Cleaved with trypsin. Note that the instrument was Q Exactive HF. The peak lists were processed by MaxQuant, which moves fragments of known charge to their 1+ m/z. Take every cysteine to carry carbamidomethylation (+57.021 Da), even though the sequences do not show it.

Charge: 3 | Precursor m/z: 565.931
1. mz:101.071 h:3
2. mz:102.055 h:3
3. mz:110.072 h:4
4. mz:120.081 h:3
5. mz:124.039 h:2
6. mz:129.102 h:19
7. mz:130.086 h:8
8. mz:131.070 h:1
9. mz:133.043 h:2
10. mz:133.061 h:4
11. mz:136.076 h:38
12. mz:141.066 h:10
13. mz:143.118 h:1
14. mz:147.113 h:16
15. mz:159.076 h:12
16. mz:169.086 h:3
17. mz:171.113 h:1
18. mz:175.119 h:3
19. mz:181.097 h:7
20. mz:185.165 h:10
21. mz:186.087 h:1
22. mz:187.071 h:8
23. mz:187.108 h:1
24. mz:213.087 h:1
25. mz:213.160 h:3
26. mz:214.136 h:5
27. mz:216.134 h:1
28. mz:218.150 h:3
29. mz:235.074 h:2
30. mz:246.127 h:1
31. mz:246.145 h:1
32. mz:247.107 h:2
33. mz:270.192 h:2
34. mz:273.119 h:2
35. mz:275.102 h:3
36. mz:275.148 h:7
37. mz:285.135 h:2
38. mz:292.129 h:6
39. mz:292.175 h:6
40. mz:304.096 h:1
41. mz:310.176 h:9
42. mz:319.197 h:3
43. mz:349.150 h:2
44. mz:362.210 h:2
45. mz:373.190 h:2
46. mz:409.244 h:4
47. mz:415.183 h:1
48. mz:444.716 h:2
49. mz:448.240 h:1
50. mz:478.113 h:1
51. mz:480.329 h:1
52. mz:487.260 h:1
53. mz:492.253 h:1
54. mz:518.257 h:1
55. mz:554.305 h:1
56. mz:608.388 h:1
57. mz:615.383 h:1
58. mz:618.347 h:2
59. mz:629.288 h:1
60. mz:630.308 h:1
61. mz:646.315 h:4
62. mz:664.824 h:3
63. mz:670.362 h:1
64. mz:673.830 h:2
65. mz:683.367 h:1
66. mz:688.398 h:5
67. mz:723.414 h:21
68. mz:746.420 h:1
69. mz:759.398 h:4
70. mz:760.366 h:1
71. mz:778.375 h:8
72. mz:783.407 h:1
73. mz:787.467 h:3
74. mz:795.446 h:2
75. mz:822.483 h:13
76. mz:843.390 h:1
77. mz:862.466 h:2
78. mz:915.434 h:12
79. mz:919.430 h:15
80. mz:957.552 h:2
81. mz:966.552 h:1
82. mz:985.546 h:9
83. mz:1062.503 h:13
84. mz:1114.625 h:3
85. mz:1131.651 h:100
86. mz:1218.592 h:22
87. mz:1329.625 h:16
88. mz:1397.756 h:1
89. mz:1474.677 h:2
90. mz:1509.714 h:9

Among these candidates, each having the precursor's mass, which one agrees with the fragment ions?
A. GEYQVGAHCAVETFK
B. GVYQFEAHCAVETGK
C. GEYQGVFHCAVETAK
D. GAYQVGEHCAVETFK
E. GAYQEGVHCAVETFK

C

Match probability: 99%
Annotation: 101.071: Q immonium; 102.055: E immonium; 110.072: H immonium; 120.081: F immonium; 129.102: y1-H2O; 130.086: y1-NH3; 133.043: C(cam) immonium; 136.076: Y immonium; 147.113: y1; 159.076: a2; 187.071: b2; 218.150: y2; 319.197: y3; 349.150: internal YQG; 448.240: y4; 618.347: y6; 664.824: y12-H2O^2; 673.830: y12^2; 760.366: y7-H2O; 778.375: y7; 915.434: y8; 1062.503: y9; 1218.592: y11; 1329.625: y12-NH3; 1509.714: y13